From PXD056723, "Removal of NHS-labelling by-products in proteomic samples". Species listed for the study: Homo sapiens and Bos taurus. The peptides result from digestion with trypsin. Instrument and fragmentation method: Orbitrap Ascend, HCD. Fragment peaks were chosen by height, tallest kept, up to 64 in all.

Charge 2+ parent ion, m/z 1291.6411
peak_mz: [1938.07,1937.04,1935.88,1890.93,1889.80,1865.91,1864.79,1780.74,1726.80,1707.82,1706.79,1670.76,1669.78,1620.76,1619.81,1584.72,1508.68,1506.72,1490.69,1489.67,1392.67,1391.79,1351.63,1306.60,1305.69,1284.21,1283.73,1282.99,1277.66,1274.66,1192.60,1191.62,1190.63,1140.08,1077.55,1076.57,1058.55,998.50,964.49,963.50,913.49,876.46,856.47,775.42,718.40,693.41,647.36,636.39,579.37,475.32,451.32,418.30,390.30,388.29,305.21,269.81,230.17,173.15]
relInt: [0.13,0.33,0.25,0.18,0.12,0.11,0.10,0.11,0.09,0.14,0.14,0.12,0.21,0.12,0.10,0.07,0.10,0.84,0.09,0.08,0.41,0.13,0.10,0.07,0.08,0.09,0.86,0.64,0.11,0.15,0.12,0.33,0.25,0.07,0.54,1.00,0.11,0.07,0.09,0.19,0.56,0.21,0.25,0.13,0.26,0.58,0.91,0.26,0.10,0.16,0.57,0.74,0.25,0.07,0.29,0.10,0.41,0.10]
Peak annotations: intact tag at 305.21, a(1) at 390.30, b(1) at 418.30, y(1) at 451.32, b(2) at 475.32, y(2) at 579.37, y(3) at 636.39, b(4) at 647.36, y(4) at 693.41, b(5) at 718.40, b(6) at 775.42, y(5) at 856.47, b(7) at 876.46, y(6) at 913.49, b(8) at 963.50, b(9)-H2O at 1058.55, y(7) at 1076.57, b(10) at 1190.63, b(10) isotope at 1191.62, b(11) at 1277.66, y(10) at 1392.67, y(11)-NH3 at 1489.67, y(11)-NH3 isotope at 1490.69, b(13) at 1506.72, y(12) at 1619.81, b(14) at 1669.78, y(13) at 1706.79, b(15) at 1726.80
Best hit: [TMTpro]-IGGDAGTSLNSNDYGYGGQK[TMTpro] [98%]
Modified residues: a TMTpro tag on the N-terminus and a TMTpro tag on K20
Formula: C98[13C]14H174N26[15N]4O39
Bonds covered: 16 of 19
Residues whose order the peaks leave open: G3-D4, L9-N10, N12-D13